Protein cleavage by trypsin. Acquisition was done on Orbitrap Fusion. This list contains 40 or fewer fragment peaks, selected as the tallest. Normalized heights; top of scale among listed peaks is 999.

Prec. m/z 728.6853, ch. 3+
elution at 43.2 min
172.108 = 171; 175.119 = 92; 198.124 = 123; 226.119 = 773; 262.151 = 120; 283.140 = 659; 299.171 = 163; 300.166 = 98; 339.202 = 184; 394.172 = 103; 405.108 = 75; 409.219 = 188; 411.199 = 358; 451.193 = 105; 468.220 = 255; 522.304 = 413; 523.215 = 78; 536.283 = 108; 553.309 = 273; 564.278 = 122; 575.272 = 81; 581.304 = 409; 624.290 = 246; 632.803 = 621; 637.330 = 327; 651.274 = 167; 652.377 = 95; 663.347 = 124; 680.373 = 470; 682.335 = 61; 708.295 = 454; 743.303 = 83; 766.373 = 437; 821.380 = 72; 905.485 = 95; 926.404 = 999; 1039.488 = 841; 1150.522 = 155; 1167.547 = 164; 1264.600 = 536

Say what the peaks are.
mz,ion
175.119,y1 +R
262.151,y2 +S
409.219,y3 +F
522.304,y4 +L
637.330,y5 +D
766.373,y6 +E
926.404,y7 +C[Carbamidomethyl]
1039.488,y8 +L
1167.547,y9 +Q
1264.600,y10 +P
632.803,y10^2+
682.335,y11^2+ +V
523.215,b5
651.274,b6 +Q
708.295,b7 +G
821.380,b8 +I
1150.522,y9-17
575.272,y9-18^2+
624.290,y10-17^2+
198.124,PQ-28 internal
226.119,PQ internal
283.140,PGQ internal
299.171,QGI internal
339.202,PQL internal
405.108,C[Carbamidomethyl]ED internal
411.199,PGQQ internal
468.220,PGQQG internal
581.304,PGQQGI internal
743.303,PQLC[Carbamidomethyl]ED internal

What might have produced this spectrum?
1. [Gln->pyro-Glu]-QEPGQQGIVPQLC[Carbamidomethyl]EDLFSR	confident, 99%

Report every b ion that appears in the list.
b5, b6, b7 and b8.